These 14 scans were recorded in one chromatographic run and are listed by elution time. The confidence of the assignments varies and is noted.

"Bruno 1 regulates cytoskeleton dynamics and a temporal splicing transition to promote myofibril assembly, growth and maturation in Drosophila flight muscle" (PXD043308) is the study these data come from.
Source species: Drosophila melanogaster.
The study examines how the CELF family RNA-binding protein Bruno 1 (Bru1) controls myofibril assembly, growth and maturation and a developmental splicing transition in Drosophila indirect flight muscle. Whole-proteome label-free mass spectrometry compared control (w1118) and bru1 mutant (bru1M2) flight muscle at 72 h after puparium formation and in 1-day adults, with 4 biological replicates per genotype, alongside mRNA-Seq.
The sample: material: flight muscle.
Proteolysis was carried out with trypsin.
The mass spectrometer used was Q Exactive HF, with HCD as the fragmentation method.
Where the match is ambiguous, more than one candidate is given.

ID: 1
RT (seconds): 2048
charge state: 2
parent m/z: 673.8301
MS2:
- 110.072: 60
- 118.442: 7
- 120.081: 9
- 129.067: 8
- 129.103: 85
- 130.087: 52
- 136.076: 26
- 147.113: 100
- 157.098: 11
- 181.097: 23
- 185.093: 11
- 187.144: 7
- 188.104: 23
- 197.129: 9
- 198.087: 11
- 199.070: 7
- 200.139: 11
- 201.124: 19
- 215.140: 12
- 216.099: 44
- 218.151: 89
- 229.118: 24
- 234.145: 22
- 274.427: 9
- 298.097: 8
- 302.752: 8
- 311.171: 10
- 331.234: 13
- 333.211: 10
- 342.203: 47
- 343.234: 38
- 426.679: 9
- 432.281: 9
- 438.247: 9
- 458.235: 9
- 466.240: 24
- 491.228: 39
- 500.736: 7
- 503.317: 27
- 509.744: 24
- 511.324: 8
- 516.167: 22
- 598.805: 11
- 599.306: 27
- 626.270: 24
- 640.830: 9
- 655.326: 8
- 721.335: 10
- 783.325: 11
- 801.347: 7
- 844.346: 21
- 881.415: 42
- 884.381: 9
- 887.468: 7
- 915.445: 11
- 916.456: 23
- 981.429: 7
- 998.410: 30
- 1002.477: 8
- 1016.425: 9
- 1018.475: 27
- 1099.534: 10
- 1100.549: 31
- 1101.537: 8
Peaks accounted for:
ion	m/z
y1	147.113
y2	218.151
y3	331.234
y4	432.281
y5	503.317
y7	881.415
y8	1018.475
y8^2+	509.744
b2	216.099
b4	466.240
b5	626.270
b6	844.346
b8	1016.425
y1-H2O	129.103
y1-NH3	130.087
y2-H2O	200.139
y2-NH3	201.124
y8-H2O^2+	500.736
b2-H2O	198.087
b2-NH3	199.070
b3-H2O	311.171
b8-H2O	998.410
a2	188.104
a4	438.247
int TL-CO	187.144
int TL-H2O	197.129
int TL	215.140
int HC(cam)	298.097
int HC(cam)W(diox)	516.167
imm H	110.072
Match: NTLHC(cam)W(diox)ATIAK
Reliability: 90%
Alternative assignments: -
PTMs: carbamidomethylation on C5 and dioxidation on W6 | Formula: C58H91N17O18S | Intensity explained: 62% | Order not shown by the fragments: N1-T2

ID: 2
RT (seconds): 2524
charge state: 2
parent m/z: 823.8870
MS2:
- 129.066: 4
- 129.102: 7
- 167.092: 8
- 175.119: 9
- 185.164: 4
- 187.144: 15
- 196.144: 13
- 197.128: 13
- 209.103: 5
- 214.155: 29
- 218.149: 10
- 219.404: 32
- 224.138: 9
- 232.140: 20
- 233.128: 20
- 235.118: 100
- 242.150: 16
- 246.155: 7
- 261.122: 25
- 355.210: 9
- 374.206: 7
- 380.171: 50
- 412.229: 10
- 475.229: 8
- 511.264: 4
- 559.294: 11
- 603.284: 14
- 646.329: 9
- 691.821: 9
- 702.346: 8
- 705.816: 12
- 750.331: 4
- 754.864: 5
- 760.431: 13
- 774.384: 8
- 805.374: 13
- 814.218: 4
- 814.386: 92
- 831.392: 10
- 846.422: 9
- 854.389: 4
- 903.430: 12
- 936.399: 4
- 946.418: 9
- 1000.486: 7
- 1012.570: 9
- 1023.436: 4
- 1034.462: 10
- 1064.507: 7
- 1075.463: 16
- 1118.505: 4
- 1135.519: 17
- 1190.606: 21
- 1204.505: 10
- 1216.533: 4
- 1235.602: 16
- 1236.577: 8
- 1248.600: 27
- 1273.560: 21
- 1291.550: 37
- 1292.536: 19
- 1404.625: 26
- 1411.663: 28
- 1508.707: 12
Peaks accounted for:
ion	m/z
y2	218.149
y3	355.210
y4	412.229
y5	559.294
y6	646.329
y7	774.384
y8	903.430
y9	1034.462
y10	1135.519
y11	1248.600
y12	1411.663
y13	1508.707
y13^2+	754.864
b2	235.118
b4	511.264
b13^2+	750.331
y1-H2O	129.102
y10-NH3	1118.505
b3-H2O	380.171
b7-H2O	854.389
b10-H2O	1216.533
b11-H2O	1273.560
b12-H2O^2+	705.816
p-H2O^2+	814.386
int HA	209.103
int PY-CO	233.128
int PY	261.122
int PYL	374.206
Match: HPYLTMEQSFGHAK as its M+1 isotope
Reliability: 90%
Alternative assignments: -
PTMs: none | Formula: C74H108N20O21S | Intensity explained: 54% | Order not shown by the fragments: none

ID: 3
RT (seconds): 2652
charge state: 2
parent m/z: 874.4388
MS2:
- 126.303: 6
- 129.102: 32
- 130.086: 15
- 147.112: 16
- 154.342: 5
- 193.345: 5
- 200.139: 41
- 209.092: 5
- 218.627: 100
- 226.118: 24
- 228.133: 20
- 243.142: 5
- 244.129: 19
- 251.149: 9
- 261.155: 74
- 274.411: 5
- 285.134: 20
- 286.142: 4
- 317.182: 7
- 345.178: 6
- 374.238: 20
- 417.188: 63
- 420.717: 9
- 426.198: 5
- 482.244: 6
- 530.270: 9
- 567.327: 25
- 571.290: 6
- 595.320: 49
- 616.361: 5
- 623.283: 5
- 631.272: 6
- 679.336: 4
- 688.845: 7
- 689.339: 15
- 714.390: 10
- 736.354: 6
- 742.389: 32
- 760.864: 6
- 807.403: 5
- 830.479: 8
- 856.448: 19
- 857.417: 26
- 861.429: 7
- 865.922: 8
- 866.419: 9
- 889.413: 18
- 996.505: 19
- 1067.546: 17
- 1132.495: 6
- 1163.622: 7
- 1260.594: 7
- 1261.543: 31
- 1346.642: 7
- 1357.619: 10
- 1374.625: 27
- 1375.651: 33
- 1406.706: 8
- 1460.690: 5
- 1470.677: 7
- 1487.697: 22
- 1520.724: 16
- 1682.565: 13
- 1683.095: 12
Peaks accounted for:
ion	m/z
y1	147.112
y2	261.155
y3	374.238
y5	616.361
y8	996.505
y9	1067.546
y12	1406.706
y13	1520.724
y13^2+	760.864
b2	228.133
b8	889.413
b10	1132.495
b11	1261.543
b11^2+	631.272
b12	1374.625
b13	1487.697
y1-H2O	129.102
y1-NH3	130.086
y2-H2O	243.142
y2-NH3	244.129
b13-NH3	1470.677
a2	200.139
p-NH3^2+	865.922
p-NH3^2+ 13C	866.419
Match: NLND(-h2o)EIAHQDELINK
Reliability: 65%
Alternative assignments: NLNDE(-h2o)IAHQDELINK (confidence 25%); something unlisted (confidence 10%)

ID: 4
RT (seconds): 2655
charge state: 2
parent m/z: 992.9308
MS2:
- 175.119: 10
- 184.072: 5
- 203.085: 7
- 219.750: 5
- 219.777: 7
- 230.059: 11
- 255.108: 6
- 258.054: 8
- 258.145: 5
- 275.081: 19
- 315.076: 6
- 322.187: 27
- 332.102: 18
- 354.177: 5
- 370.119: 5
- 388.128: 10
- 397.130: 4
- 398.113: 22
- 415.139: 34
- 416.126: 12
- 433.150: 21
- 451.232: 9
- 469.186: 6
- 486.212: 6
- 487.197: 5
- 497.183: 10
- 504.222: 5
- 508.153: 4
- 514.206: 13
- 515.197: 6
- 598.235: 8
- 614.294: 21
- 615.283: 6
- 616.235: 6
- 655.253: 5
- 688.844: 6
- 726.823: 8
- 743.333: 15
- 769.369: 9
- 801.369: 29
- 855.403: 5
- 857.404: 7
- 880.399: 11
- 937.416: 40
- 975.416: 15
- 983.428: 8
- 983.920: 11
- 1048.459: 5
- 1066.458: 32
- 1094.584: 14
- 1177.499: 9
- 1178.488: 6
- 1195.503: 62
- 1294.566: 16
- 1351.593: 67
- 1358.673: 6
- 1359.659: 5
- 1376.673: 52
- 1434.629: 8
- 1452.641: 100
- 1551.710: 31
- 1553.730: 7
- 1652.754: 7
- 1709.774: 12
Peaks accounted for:
ion	m/z
y1	175.119
y2	322.187
y3	451.232
y4	614.294
y5	743.333
y6	880.399
y7	937.416
y8	1066.458
y9	1195.503
y10	1294.566
y11	1351.593
y12	1452.641
y12^2+	726.823
y13	1551.710
y14	1652.754
y15	1709.774
b2	275.081
b3	332.102
b4	433.150
y9-H2O	1177.499
y12-H2O	1434.629
b2-NH3	258.054
b3-NH3	315.076
b4-H2O	415.139
b4-NH3	416.126
b5-H2O	514.206
b5-NH3	515.197
b6-NH3	616.235
p-H2O^2+	983.428
p-NH3^2+	983.920
int GTV	258.145
int GHEY	487.197
Match: C(cam)NGTVTGVEEGHEYEFR as its M+1 isotope
Reliability: 99%
Alternative assignments: -
PTMs: carbamidomethylation on C1 | Formula: C83H122N24O31S | Intensity explained: 68% | Order not shown by the fragments: C1-N2

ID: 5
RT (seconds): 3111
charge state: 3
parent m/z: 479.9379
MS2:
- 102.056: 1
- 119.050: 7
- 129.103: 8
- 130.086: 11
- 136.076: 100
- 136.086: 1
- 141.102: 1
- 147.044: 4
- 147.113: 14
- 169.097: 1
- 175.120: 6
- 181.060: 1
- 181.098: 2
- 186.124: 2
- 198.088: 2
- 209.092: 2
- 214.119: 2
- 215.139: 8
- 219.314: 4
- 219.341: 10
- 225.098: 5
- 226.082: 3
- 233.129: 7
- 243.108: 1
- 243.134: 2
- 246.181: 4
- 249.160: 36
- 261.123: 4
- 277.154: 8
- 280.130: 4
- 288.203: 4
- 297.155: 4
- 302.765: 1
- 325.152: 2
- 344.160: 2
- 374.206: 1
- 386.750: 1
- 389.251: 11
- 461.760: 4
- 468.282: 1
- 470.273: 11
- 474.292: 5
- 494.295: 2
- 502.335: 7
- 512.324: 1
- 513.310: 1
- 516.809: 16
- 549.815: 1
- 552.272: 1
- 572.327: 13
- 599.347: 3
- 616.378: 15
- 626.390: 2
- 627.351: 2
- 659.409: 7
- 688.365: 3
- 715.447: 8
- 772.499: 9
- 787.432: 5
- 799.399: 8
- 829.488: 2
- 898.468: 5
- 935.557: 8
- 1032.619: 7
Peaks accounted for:
ion	m/z
y1	147.113
y2	246.181
y4	474.292
y5	659.409
y6	772.499
y6^2+	386.750
y7	935.557
y7^2+	468.282
y8	1032.619
y8^2+	516.809
b2	277.154
y1-H2O	129.103
y1-NH3	130.086
y9-H2O^2+	572.327
a2	249.160
int LE-CO	215.139
int PY-CO	233.129
int LE	243.134
int PY	261.123
int PYL	374.206
int PYLK(cam)E	688.365
int PYLK(cam)EV	787.432
imm E	102.056
imm Y	136.076
Match: YLEPYLK(cam)EVVK
Reliability: 75%
Alternative assignments: something unlisted (confidence 25%)

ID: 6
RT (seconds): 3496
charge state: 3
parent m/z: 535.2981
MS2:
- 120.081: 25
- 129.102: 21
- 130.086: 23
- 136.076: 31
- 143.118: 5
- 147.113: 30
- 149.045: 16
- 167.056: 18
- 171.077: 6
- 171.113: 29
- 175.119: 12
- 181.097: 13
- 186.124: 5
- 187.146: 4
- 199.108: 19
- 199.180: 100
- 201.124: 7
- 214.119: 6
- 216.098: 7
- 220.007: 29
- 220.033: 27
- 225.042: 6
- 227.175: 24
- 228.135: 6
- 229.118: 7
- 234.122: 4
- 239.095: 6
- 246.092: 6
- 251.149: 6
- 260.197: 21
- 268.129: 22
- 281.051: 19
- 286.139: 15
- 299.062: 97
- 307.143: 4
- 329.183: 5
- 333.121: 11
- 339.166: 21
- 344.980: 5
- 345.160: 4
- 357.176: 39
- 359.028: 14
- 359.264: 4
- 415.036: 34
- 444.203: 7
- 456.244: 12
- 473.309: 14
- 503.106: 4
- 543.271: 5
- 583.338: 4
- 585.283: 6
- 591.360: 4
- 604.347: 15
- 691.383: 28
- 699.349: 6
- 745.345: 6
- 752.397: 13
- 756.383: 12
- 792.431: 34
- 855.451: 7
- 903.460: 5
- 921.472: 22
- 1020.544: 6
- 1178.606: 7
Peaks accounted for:
ion	m/z
y1	147.113
y2	260.197
y3	359.264
y4	473.309
y5	604.347
y6	691.383
y7	792.431
y8	921.472
y9	1020.544
y11	1178.606
b2	227.175
b6	583.338
y1-H2O	129.102
y1-NH3	130.086
y8-H2O	903.460
a2	199.180
int PTS-H2O	268.129
int PTS	286.139
int SMN	333.121
int MNV	345.160
int PTSA	357.176
int PTSAV	456.244
Match: IIPTSAVETSMNVIK as its M+1 isotope
Reliability: 99%
Alternative assignments: -
PTMs: none | Formula: C70H123N17O23S | Intensity explained: 45% | Order not shown by the fragments: P3-T4, S5-A6

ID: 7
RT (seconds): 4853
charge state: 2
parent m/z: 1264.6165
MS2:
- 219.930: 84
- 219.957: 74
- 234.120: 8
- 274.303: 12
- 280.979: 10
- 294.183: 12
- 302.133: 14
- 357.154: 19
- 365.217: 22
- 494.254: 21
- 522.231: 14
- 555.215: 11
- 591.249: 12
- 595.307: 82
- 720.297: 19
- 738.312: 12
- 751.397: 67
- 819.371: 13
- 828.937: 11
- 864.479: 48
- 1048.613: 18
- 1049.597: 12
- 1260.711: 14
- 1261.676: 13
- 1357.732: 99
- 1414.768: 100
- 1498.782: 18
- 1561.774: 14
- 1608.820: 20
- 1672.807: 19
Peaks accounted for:
ion	m/z
y2	294.183
y3	365.217
y4	494.254
y5	595.307
y7	751.397
y8	864.479
y10	1048.613
y13	1357.732
y14	1414.768
y15	1561.774
b4	522.231
b6	738.312
y16-NH3	1672.807
b3-H2O	357.154
b5-H2O	591.249
b6-H2O	720.297
b7-H2O	819.371
int TEA	302.133
Match: STWFSEVQM(ox)GPPDAILGVTEAFK as its M+2 isotope
Reliability: 98%
Alternative assignments: -
PTMs: oxidation on M9 | Formula: C115H172N26O36S | Intensity explained: 68% | Order not shown by the fragments: S1-F4, S5-E6, V7-Q8, P11-D13, A14-I15, G17-V18, F22-K23

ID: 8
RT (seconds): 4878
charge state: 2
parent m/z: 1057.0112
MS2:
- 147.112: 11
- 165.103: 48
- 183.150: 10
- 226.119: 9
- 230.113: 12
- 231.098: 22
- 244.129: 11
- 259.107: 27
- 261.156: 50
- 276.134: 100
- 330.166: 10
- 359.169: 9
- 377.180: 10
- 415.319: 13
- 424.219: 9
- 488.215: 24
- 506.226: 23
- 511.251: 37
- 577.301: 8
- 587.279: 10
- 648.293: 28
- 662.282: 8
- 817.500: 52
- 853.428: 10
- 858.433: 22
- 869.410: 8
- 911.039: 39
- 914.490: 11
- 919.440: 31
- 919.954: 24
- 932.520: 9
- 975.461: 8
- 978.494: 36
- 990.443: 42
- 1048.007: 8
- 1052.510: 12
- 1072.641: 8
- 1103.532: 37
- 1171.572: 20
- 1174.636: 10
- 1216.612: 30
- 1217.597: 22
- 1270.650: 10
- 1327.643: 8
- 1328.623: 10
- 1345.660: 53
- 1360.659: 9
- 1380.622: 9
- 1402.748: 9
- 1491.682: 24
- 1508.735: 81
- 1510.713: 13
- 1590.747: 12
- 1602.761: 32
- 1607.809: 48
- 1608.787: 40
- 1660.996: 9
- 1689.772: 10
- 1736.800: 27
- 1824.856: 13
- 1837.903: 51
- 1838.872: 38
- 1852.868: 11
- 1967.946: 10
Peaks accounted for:
ion	m/z
y1	147.112
y2	261.156
y3	424.219
y4	511.251
y5	662.282
y8	990.443
y9	1103.532
y10	1216.612
y11	1345.660
y12	1508.735
y13	1607.809
y15	1837.903
y15^2+	919.440
b2	276.134
b3	377.180
b4	506.226
b13	1602.761
b14	1689.772
b15	1852.868
y2-NH3	244.129
y11-H2O	1327.643
y11-NH3	1328.623
y12-NH3	1491.682
y13-NH3	1590.747
b2-NH3	259.107
b3-H2O	359.169
b4-H2O	488.215
b5-H2O	587.279
a15	1824.856
p-H2O^2+	1048.007
int QT	230.113
int TE	231.098
int TEV	330.166
Match: FQTEVYELLSQIESYNK plus a sodium ion in place of a proton (+21.982 Da), site not determined
Reliability: 90%
Alternative assignments: -

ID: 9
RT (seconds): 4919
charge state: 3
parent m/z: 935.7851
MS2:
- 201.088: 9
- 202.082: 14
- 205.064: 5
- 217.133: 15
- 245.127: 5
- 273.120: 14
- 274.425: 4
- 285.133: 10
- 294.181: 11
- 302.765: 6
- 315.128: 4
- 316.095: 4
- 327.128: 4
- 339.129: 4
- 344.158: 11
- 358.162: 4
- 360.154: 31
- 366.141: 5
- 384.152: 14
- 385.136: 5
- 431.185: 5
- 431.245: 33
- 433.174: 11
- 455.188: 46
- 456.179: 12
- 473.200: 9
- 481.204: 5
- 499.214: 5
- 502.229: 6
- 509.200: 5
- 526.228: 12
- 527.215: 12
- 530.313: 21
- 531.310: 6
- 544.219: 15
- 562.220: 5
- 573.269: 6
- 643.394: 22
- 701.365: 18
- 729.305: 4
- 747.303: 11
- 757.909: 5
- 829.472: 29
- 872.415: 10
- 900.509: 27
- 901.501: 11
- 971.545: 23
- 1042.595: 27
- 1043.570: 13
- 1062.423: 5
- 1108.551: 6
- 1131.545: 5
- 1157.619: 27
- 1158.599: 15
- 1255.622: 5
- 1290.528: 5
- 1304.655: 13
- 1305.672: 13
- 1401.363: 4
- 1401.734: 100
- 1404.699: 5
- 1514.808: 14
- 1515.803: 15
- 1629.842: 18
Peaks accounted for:
ion	m/z
y2	294.181
y3	431.245
y4	530.313
y5	643.394
y6	829.472
y7	900.509
y8	971.545
y9	1042.595
y10	1157.619
y11	1304.655
y12	1401.734
y12^2+	701.365
y13	1514.808
y13^2+	757.909
y14	1629.842
b2	201.088
b5	473.200
b8	729.305
b11	1062.423
b13	1290.528
b4-H2O	384.152
b4-NH3	385.136
b5-H2O	455.188
b5-NH3	456.179
b6-H2O	526.228
b6-NH3	527.215
int SN	202.082
int GM(ox)	205.064
int PF-CO	217.133
int PF	245.127
int ASN	273.120
int HF	285.133
int GQE	315.128
int ASNA	344.158
int PFD	360.154
int GM(ox)ID	433.174
int PFDAA	502.229
int PFDAAA	573.269
y13 13C	1515.803
Match: EASNAAGQEGM(ox)IDLPFDAAAWLVHFK as its M+1 isotope
Reliability: 98%
Alternative assignments: -
PTMs: oxidation on M11 | Formula: C126H186N32O39S | Intensity explained: 79% | Order not shown by the fragments: E1-A2, S3-A5, A6-Q8, E9-M11, F25-K26

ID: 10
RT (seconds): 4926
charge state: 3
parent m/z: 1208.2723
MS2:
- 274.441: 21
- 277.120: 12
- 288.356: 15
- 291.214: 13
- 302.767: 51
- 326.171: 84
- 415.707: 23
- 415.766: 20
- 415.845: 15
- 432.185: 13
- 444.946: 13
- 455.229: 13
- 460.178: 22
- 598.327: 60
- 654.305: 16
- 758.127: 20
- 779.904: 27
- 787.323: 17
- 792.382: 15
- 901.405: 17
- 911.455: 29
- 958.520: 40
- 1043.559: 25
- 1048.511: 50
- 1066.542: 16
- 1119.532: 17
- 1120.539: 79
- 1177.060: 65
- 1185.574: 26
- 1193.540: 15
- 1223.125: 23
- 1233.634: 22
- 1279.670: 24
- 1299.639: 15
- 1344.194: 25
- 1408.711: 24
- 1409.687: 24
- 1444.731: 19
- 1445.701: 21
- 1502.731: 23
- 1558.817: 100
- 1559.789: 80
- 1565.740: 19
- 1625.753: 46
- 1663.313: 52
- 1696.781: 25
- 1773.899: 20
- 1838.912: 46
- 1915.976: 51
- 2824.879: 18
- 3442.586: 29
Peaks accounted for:
ion	m/z
y5	598.327
y8	911.455
y9	1048.511
y10	1185.574
y13	1558.817
y13^2+	779.904
y16^2+	958.520
y18^2+	1043.559
y21^2+	1223.125
y22^2+	1279.670
y23^2+	1344.194
y24^2+	1408.711
b3-H2O	326.171
Match: EITFENAEELTEEGLPFLILFHHPTDHNSIK as its M+2 isotope
Reliability: 85%
Alternative assignments: something unlisted (confidence 15%)
PTMs: none | Formula: C165H246N40O52 | Intensity explained: 35% | Order not shown by the fragments: E1-A7, T11-E13, G14-L15, P16-L18, I19-F21, P24-D26, H27-K31

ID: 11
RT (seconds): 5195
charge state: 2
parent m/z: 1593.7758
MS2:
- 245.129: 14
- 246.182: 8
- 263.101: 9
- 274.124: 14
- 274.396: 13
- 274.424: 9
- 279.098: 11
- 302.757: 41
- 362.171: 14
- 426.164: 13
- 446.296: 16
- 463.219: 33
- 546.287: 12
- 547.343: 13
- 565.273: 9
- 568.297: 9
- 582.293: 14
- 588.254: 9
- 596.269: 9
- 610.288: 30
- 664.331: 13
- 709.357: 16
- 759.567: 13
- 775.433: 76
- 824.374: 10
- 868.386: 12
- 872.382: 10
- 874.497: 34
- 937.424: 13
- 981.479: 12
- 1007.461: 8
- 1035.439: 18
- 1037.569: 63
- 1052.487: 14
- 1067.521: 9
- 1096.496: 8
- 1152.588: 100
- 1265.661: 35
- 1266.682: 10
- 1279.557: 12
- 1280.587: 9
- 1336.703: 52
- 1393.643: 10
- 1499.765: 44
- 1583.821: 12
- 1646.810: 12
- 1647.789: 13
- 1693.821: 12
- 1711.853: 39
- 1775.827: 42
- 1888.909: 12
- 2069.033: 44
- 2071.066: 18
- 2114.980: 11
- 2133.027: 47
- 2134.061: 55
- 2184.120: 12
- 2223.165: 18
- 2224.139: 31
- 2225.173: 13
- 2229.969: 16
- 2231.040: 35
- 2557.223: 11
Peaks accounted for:
ion	m/z
y2	246.182
y4	446.296
y5	547.343
y7	775.433
y8	874.497
y9	1037.569
y10	1152.588
y11	1265.661
y12	1336.703
y13	1499.765
y14	1646.810
y15	1775.827
y16	1888.909
y18	2133.027
b4	463.219
b5	610.288
b6	709.357
b7	824.374
b9	1052.487
y15-CH4SO	1711.853
y22-H2O	2557.223
b9-NH3	1035.439
b11-NH3	1279.557
a5	582.293
int PF	245.129
int DF	263.101
int YD	279.098
int DFV	362.171
int YDF	426.164
Match: ALYDFVDNNPFIEM(ox)YAIDYVNNTSIVK as its M+2 isotope
Reliability: 95%
Alternative assignments: -
PTMs: oxidation on M14 | Formula: C146H214N32O46S | Intensity explained: 60% | Order not shown by the fragments: A1-D4, P10-F11, S24-I25, V26-K27

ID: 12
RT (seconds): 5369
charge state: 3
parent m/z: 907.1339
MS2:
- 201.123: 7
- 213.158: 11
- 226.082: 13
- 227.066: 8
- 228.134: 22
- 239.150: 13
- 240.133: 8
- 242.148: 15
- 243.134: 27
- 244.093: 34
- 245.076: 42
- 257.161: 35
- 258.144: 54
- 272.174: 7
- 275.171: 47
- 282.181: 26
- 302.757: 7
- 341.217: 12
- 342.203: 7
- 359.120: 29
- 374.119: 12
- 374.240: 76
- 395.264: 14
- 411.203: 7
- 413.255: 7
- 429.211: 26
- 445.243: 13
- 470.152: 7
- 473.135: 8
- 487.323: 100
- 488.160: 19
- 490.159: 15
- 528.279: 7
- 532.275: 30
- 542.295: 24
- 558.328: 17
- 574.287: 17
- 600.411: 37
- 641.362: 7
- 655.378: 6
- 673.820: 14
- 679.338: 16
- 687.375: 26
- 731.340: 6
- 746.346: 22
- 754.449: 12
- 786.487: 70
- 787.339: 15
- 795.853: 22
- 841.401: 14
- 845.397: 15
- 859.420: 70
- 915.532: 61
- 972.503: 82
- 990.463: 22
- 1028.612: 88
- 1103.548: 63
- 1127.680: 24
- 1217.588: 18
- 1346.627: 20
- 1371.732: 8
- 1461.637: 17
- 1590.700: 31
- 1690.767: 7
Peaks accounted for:
ion	m/z
y2	275.171
y3	374.240
y4	487.323
y5	600.411
y6	786.487
y7	915.532
y8	1028.612
y9	1127.680
b3	282.181
b4	395.264
b5	558.328
b6	687.375
b8	859.420
b9	972.503
b10	1103.548
b11	1217.588
b12	1346.627
b14	1590.700
y2-H2O	257.161
y2-NH3	258.144
b8-H2O	841.401
int VL	213.158
int NE-H2O	226.082
int ED-H2O	227.066
int VQ	228.134
int LE	243.134
int NE	244.093
int ED	245.076
int LVQ	341.217
int EVL	342.203
int NED	359.120
int EDE	374.119
int LEW-H2O	411.203
int WLL	413.255
int LEW	429.211
int PALY	445.243
int NEDE	488.160
int MNED	490.159
int VLEW	528.279
int LEWL	542.295
int PALYE	574.287
Match: IPALYEGDLMNEDEVLEWLLVQK as its M+2 isotope
Reliability: 95%
Alternative assignments: PIALYEGDLMNEDEVLEWLLVQK as its M+2 isotope (confidence 5%)
PTMs: none | Formula: C124H193N27O39S | Intensity explained: 82% | Order not shown by the fragments: I1-A3, G7-D8, D13-E14, Q22-K23

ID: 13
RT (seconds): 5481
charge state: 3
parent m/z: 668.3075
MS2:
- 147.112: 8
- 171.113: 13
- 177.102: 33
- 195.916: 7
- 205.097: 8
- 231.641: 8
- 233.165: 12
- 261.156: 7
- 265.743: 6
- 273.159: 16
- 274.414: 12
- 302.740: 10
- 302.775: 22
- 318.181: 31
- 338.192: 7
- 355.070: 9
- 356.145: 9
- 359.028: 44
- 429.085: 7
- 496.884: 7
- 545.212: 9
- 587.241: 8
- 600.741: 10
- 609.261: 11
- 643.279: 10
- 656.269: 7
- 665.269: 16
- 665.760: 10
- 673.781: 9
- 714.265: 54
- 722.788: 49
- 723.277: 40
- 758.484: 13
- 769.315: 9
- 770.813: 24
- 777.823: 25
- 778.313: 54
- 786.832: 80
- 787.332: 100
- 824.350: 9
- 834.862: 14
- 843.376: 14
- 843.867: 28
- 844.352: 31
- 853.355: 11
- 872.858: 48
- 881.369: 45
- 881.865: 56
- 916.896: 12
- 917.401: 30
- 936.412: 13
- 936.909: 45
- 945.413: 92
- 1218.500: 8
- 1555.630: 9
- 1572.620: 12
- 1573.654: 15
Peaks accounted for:
ion	m/z
y1	147.112
y2	261.156
y9^2+	673.781
y11^2+	786.832
y12^2+	843.376
y13^2+	916.896
y14^2+	945.413
b2	171.113
b3	318.181
b7	824.350
y9-NH3^2+	665.269
y11-NH3	1555.630
y11-H2O^2+	777.823
y11-NH3^2+	778.313
y12-NH3^2+	834.862
y14-H2O^2+	936.412
y14-NH3^2+	936.909
y11^2+ 13C	787.332
Match: LGFLPEEWFQFFYNK and a calcium ion in place of two protons (+37.947 Da), position not fixed by the fragments
Reliability: 90%
Alternative assignments: -

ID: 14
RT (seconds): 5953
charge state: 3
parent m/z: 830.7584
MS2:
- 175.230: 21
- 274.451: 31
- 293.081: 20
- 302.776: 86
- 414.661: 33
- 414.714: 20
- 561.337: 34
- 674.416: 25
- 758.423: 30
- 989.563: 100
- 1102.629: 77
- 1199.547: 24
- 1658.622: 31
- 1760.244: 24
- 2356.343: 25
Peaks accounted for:
ion	m/z
y5	561.337
y6	674.416
y9	989.563
y10	1102.629
Match: AMDQDEQQLQTVISDILTTALR as its M+1 isotope
Reliability: 60%
Alternative assignments: something unlisted (confidence 40%)